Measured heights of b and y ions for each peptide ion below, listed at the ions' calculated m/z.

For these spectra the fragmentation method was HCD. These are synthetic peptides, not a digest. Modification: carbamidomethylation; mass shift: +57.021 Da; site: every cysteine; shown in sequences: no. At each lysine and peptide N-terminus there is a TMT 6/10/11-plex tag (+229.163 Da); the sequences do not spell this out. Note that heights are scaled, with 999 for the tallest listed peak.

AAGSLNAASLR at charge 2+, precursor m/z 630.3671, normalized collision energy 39
175.119 999 y1
288.203 110 y2
301.207 539 b1
372.244 180 b2
372.722 100 y7 2+
375.235 160 y3
429.266 140 b3
516.298 450 b4
517.309 170 y5
629.382 390 b5
631.352 80 y6
743.425 539 b6
744.436 170 y7
814.462 380 b7
831.468 100 y8
885.499 190 b8
888.490 280 y9
959.527 400 y10
972.531 170 b9

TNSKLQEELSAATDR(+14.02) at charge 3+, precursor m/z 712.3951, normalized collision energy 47
189.135 999 y1
304.162 60 y2
331.218 140 b1
405.209 30 y3
445.279 230 b4 2+
476.246 50 y4
501.821 100 b5 2+
532.293 80 b3
547.283 60 y5
565.850 130 b6 2+
630.372 140 b7 2+
634.315 90 y6
694.893 160 b8 2+
747.400 80 y7
751.435 40 b9 2+
794.951 30 b10 2+
876.442 50 y8
889.551 10 b4
1005.485 30 y9
1133.543 30 y10
1246.627 30 y11

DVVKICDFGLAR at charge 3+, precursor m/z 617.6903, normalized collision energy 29
175.119 180 y1
246.156 10 y2
345.197 90 b1
416.262 20 y4
444.266 30 b2
450.800 100 b4 2+
507.342 80 b5 2+
543.334 20 b3
563.330 500 y5
587.357 90 b6 2+
644.870 999 b7 2+
654.868 50 y9 2+
678.357 10 y6
704.403 50 y10 2+
718.405 20 b8 2+
746.915 130 b9 2+
753.937 70 y11 2+
803.457 90 b10 2+
838.976 120 b11 2+
951.472 10 y8

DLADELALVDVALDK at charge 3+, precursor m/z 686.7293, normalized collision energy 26
376.276 602 y1
491.303 973 y2
604.387 999 y3
675.424 999 y4
773.388 192 b5
774.492 128 y5
886.472 154 b6
889.519 436 y6
957.509 794 b7
988.588 115 y7
1070.593 320 b8
1284.688 128 b10

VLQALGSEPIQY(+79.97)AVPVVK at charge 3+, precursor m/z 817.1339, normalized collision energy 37
329.239 60 b1
336.236 70 y4 2+
376.276 280 y1
442.323 40 b2
475.344 250 y2
570.381 80 b3
574.413 60 y3
641.418 130 b4
671.465 999 y4
754.502 170 b5
770.534 60 y5
811.524 90 b6
841.571 30 y6
898.556 90 b7
1027.599 380 b8
1084.600 10 y7
1124.651 30 b9
1237.735 110 b10
1365.794 10 b11

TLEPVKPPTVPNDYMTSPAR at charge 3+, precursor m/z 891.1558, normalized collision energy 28
175.119 40 y1
331.218 90 b1
343.209 20 y3
430.241 20 y4
444.302 70 b2
531.289 10 y5
563.865 999 b6 2+
573.345 270 b3
576.261 30 y10 2+
612.392 70 b7 2+
711.442 200 b9 2+
760.976 430 b10 2+
769.466 50 b5
773.372 240 y14 2+
825.392 240 y7
924.038 280 b13 2+
940.419 20 y8
952.001 90 y15 2+
1005.569 20 b14 2+
1050.062 200 y17 2+
1071.089 20 b15 2+
1114.583 40 y18 2+
1121.613 20 b16 2+
1126.724 100 b6
1151.515 220 y10
1165.129 20 b17 2+
1171.125 40 y19 2+
1249.174 20 b19 2+
1250.583 60 y11
1448.684 40 y13
1545.737 200 y14

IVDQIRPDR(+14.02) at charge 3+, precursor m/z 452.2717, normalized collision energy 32
189.135 470 y1
201.111 40 y3 2+
279.161 10 y4 2+
304.162 20 y2
335.703 30 y5 2+
343.254 160 b1
399.733 999 y6 2+
401.214 390 y3
442.323 120 b2
457.246 30 y7 2+
477.800 60 b6 2+
506.780 100 y8 2+
557.350 430 b3
583.840 180 b8 2+
685.408 100 b4
798.492 20 b5
1012.553 10 y8

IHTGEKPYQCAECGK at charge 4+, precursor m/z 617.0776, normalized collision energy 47
188.642 10 y1 2+
217.152 30 y2 2+
240.660 270 b2 2+
291.184 180 b3 2+
297.168 30 y3 2+
319.695 180 b4 2+
343.254 759 b1
375.566 380 b6 3+
376.276 350 y1
384.216 250 b5 2+
407.917 110 b7 3+
433.297 999 y2
462.271 50 b8 3+
480.313 440 b2
504.957 20 b9 3+
562.845 649 b6 2+
581.361 60 b3
593.328 519 y3
611.371 40 b7 2+
638.382 50 b4
692.903 90 b8 2+
722.370 180 y4
756.932 40 b9 2+
767.425 150 b5
793.408 70 y5
953.438 20 y6

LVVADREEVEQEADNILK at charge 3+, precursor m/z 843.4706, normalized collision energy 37
343.254 579 b1
376.276 999 y1
442.323 360 b2
451.779 10 y6 2+
489.360 909 y2
506.803 70 b7 2+
516.300 10 y7 2+
541.391 270 b3
571.324 280 b8 2+
580.330 10 y8 2+
602.444 220 y3
612.428 170 b4
620.859 80 b9 2+
685.380 360 b10 2+
694.385 20 y10 2+
716.487 659 y4
727.455 400 b5
749.409 200 b11 2+
813.930 390 b12 2+
823.428 10 y12 2+
831.514 230 y5
849.449 140 b13 2+
901.478 330 y13 2+
902.551 270 y6
906.962 729 b14 2+
958.992 20 y14 2+
963.984 559 b15 2+
994.510 80 y15 2+
1020.526 170 b16 2+
1031.593 110 y7
1044.045 130 y16 2+
1077.068 70 b17 2+
1093.579 200 y17 2+
1141.641 90 b8
1159.652 90 y8
1240.710 40 b9
1288.695 60 y9
1369.752 50 b10
1387.763 40 y10
1497.811 20 b11
1516.806 20 y11
1626.854 30 b12
1645.848 30 y12
1697.891 10 b13
1812.918 30 b14
1926.961 20 b15

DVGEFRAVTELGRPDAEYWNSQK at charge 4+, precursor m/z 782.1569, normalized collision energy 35
345.197 624 b1
376.276 874 y1
444.266 187 b2
467.253 406 b6 2+
501.287 219 b3
502.772 31 b7 2+
504.334 250 y2
552.306 62 b8 2+
553.972 187 b13 3+
586.323 31 b14 3+
591.366 500 y3
602.830 62 b9 2+
624.665 874 b15 3+
630.330 999 b4
648.344 62 b16 3+
667.351 250 b10 2+
691.359 156 b17 3+
705.409 406 y4
723.893 94 b11 2+
745.713 62 b18 3+
752.404 94 b12 2+
777.398 94 b5
832.766 531 y19 3+
840.421 31 y12 2+
845.754 62 b20 3+
891.489 187 y5
896.963 94 y13 2+
927.810 125 y22 3+
936.494 94 b15 2+
961.484 31 y14 2+
1012.008 94 y15 2+
1036.534 31 b17 2+
1054.552 94 y6
1061.542 62 y16 2+
1097.061 125 y17 2+
1183.594 31 y7
1254.632 156 y8
1313.167 31 y20 2+
1466.711 31 y10